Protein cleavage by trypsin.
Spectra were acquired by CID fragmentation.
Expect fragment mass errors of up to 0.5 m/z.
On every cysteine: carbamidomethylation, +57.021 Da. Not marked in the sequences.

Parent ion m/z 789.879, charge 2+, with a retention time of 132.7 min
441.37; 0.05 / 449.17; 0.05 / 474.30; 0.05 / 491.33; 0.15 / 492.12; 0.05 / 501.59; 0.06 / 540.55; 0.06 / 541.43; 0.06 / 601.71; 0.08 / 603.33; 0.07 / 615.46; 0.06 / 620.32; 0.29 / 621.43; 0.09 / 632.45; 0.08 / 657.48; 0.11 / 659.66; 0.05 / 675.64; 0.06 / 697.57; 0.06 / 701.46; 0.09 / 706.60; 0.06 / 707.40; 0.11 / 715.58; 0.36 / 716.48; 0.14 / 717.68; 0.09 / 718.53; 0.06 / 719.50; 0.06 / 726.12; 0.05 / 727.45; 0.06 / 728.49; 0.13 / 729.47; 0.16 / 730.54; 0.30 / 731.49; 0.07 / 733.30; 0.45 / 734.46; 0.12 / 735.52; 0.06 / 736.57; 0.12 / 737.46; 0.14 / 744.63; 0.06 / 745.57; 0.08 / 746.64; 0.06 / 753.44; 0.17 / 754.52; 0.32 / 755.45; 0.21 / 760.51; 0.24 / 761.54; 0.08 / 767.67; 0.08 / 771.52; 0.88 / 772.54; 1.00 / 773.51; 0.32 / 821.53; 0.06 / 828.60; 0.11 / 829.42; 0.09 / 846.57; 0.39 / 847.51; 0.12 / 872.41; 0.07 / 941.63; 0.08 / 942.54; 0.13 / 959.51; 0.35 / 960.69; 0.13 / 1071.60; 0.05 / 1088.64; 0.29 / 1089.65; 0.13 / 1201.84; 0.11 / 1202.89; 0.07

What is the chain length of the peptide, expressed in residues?
A total of 13 residues.

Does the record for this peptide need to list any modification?
Yes; oxidation on M2.

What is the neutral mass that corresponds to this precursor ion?
The value is 1577.743 Da, the product of (m/z − 1.00728) and 2.

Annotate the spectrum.
y4 491.33, y5 +E 620.32, y7 +LL 846.57, b5 632.45, b8 +TLL 959.51, b9 +E 1088.64, b10 +L 1201.84, y4-NH3 474.30, y5-NH3 603.33, b5-NH3 615.46, b8-H2O 941.63, b8-NH3 942.54, b9-NH3 1071.60, y6 or b6 733.30, b7-H2O or y7-H2O 828.60, y5 13C 621.43, y7 13C 847.51, b8 13C 960.69, b9 13C 1089.65, b10 13C 1202.89

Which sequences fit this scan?
QM[Oxidation]LDQTLLELNNM
Confidence in the match: almost certain, 99%
Lower-ranked matches: none found

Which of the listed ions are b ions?
b5, b8, b9 and b10.